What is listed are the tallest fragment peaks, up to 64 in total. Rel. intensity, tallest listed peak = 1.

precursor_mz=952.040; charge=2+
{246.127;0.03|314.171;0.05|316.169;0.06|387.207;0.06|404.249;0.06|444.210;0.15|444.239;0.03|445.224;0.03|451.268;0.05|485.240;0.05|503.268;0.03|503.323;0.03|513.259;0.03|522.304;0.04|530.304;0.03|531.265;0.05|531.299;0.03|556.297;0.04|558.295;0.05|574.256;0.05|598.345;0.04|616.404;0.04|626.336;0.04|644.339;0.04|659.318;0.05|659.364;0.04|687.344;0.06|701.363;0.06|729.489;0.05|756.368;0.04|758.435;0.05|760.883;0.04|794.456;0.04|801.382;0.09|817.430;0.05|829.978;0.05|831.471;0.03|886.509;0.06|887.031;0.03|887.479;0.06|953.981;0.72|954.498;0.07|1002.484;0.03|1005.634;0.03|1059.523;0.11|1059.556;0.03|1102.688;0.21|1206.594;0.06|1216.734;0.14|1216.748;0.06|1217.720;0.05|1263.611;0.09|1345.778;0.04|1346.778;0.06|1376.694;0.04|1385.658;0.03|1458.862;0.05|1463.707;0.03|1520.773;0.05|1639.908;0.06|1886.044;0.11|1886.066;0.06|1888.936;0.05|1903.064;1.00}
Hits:
- MLAELENPYILLVEKK: almost certain, 99%
Molecular formula: C88H147N19O25S | Bonds covered: 12 of 15 | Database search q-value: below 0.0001 | Species: Chryseobacterium nematophagum | Precursor neutral mass: 1902.065 Da | Residues whose order the peaks leave open: Y9-I10, E14-K16
Matched peaks: 314.171 (int LAE), 316.169 (b3+), 404.249 (y3+), 503.323 (y4+), 530.304 (a5+), 558.295 (b5+), 616.404 (y5+), 687.344 (b6+), 729.489 (y6+), 794.456 (y13++), 801.382 (b7+), 829.978 (y14++), 886.509 (y15++), 1005.634 (y8+), 1102.688 (y9+), 1216.734 (y10+), 1345.778 (y11+), 1346.778 (y11+ isotope), 1458.862 (y12+), 1903.064 (p+)

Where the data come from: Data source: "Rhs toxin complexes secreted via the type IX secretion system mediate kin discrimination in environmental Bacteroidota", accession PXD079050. The sample derives from Chryseobacterium nematophagum. Sample conditions: material: culture supernatant (secreted proteins); time: overnight culture; extract: TCA precipitation. Digested with trypsin. Acquired on timsTOF HT.